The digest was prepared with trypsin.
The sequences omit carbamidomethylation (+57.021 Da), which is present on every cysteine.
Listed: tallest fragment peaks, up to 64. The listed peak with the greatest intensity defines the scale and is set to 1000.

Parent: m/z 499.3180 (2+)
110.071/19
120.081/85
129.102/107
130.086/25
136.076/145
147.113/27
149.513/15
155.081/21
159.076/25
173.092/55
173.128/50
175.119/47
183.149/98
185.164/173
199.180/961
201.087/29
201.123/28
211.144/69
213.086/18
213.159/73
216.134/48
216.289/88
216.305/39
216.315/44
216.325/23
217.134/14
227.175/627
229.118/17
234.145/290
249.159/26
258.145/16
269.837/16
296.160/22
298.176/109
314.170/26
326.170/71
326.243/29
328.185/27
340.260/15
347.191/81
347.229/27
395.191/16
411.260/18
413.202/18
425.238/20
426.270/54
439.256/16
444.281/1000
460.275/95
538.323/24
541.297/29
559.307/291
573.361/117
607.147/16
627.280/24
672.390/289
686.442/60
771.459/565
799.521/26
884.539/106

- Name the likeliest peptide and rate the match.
    LLVIDPISK (prob. 0.99)

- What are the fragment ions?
  y1-H2O 129.102; y1-NH3 130.086; y1 147.113; internal IS-CO 173.128; internal PI-CO 183.149; internal LV-CO 185.164; a2 199.180; internal IS 201.123; internal PI 211.144; internal DP 213.086; internal LV 213.159; y2-H2O 216.134; b2 227.175; internal ID 229.118; y2 234.145; internal PIS 298.176; internal IDP 326.170; b3 326.243; y6-NH3++ 328.185; y3 347.229; internal DPIS 413.202; internal VIDP 425.238; y4-H2O 426.270; internal IDPI 439.256; y4 444.281; y5-H2O 541.297; y5 559.307; y6 672.390; y7 771.459; y8 884.539

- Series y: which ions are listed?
  y1, y2, y3, y4, y5, y6, y7 and y8.

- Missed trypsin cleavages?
  No, none.